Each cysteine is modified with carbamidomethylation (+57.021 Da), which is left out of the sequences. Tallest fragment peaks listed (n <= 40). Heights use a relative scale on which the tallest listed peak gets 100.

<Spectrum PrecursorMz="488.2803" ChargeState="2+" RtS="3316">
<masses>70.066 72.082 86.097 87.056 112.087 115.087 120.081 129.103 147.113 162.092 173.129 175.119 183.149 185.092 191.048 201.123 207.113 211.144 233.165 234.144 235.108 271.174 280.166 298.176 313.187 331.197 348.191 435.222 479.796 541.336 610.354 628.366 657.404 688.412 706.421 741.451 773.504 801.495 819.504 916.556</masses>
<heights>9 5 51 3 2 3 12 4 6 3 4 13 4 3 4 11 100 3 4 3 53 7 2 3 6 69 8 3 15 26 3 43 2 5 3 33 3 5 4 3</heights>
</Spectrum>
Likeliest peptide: SFISPIPSK
Confidence in the match: very strong
Modified residues: none
Monoisotopic mass: 974.5437 Da
Precursor error: +2.4 ppm
Cleavages seen: 6 of 8
Order not shown by the fragments: S1-F2, P5-I6
Peak assignments: 207.113 = a2 | 331.197 = y3 | 235.108 = b2 | 86.097 = imm. L/I | 628.366 = y6 | 741.451 = y7 | 541.336 = y5 | 120.081 = imm. F | 201.123 = internal IS | 70.066 = imm. P | 348.191 = b3 | 271.174 = y5 2+ | 147.113 = y1 | 313.187 = y3-H2O | 173.129 = internal IS-CO | 129.103 = y1-H2O | 183.149 = internal PI-CO | 610.354 = y6-H2O | 211.144 = internal PI | 298.176 = internal ISP | 435.222 = b4 | 185.092 = internal SP | 234.144 = y2 | 280.166 = internal ISP-H2O

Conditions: This sample is of Homo sapiens origin. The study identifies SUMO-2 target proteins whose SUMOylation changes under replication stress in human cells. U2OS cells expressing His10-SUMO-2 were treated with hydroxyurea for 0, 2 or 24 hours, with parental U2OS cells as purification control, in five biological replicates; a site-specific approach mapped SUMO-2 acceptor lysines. Sample conditions: strain: U2OS; treatment: hydroxyurea; time: 2 h; extract: His10-SUMO-2 conjugate purification (denaturing). Digested with trypsin. Fragmented by HCD.